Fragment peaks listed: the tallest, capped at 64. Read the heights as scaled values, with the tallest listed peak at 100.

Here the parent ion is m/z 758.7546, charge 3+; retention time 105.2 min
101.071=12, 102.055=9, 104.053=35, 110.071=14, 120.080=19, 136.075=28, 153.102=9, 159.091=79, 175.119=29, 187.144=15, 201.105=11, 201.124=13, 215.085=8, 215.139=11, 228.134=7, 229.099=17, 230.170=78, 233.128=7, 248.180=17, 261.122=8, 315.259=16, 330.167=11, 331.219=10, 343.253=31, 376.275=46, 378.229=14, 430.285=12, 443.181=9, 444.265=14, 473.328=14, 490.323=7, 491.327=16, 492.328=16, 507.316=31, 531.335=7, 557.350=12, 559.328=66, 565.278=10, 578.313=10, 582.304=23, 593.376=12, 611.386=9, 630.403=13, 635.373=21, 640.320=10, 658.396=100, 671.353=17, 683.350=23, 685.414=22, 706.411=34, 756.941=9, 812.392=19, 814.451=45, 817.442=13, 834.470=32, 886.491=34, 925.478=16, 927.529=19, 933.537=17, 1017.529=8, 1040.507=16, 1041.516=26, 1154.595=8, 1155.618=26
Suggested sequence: (tmt)-VDLQEINNWVQAQMK(tmt)
ID confidence: 90%
Modifications: a TMT 6/10/11-plex tag on the N-terminus and a TMT 6/10/11-plex tag on K15
Elemental formula: C95[13C]8H166N24[15N]2O29S
Monoisotopic mass: 2273.2244 Da
Precursor mass error: +7.7 ppm
Intensity explained: 40%
Backbone bonds with an ion: 12 of 14
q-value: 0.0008
Measured neutral mass: 2273.242 Da
Order not fixed by the main ion series: V1-D2
Peak annotations:
mz,ion
376.275,y1
507.316,y2
635.373,y3
706.411,y4
834.470,y5
933.537,y6
444.265,b2
557.350,b3
685.414,b4
814.451,b5
927.529,b6
1155.618,b8
817.442,y5-17
101.071,Imm-Q
102.055,Imm-E
104.053,Imm-M
159.091,Imm-W
230.170,intact tag
Probably co-isolated: (tmt)-TVEVPMMTLDLETPYFR [z=3] - y1 175.119, b2 430.285, b3 559.328, y4 582.304, b4 658.396, y5 683.350, y6 812.392, b6 886.491, y7 925.478, b7 1017.529, y8 1040.507

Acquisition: Sample from Bos taurus. Sample conditions: material: serum; time: 12-24 h after calving; mixed groups: retained placenta and physiologic puerperium samples plus pooled internal standard. Proteins were cut into peptides with trypsin. Instrument: Q Exactive.